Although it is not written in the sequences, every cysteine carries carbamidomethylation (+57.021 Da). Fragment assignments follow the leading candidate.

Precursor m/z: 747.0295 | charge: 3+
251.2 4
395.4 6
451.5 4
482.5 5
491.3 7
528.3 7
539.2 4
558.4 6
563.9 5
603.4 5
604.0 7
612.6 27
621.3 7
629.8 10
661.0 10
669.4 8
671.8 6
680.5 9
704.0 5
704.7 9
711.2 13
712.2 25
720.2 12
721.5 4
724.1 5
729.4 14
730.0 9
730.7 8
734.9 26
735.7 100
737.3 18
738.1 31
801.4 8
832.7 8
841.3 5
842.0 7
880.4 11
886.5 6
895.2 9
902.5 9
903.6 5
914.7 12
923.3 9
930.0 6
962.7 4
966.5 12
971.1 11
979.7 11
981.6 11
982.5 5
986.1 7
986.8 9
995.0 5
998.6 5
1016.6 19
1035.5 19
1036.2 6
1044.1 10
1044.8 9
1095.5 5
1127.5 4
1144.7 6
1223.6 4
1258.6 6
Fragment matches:
b2+	251.2
y3+	395.4
b4+	451.5
b9++	491.3
y4+	558.4
y9-H2O++	563.9
b11-H2O++	603.4
b11++	612.6
y10++	629.8
b12++ or y5-H2O+	669.4
y11++	680.5
b13-H2O++	711.2
b13++	720.2
y6+	801.4
b8+	880.4
y15++	895.2
y7+	902.5
y7+ isotope	903.6
b16++	923.3
b17++	979.7
b9+	981.6
b9+ isotope	982.5
y17++	995.0
y8-H2O+	998.6
y8+	1016.6
b18-NH3++ or b18-H2O++	1035.5
b18++	1044.1
b10+	1095.5
y9-NH3+	1127.5
y9+	1144.7
b11+	1223.6
y10+	1258.6
Call: LHISPSNMTNQNTNEYLEK(+6)
Assignment confidence: secure
Modifications: a heavy SILAC label on K19; Formula: C88[13C]6H149N27O34S; Calculated mass: 2238.0682 Da; Cleavages seen: 12 of 18; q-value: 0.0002; Source protein: Histone deacetylase 1 (Hdac1, O09106); Location: 343-361; Order not shown by the fragments: L1-H2, I3-S4, P5-M8, N14-E15

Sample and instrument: Sample organism: Mus musculus. Recorded for this sample: strain: TtT/GF; material: cultured cells; silac mix: vehicle (light) and TGFβ (heavy); fraction: fraction 9. The protease here was trypsin. The mass spectrometer was LTQ Orbitrap. Fragment masses are of low resolution, good to about 0.5 m/z.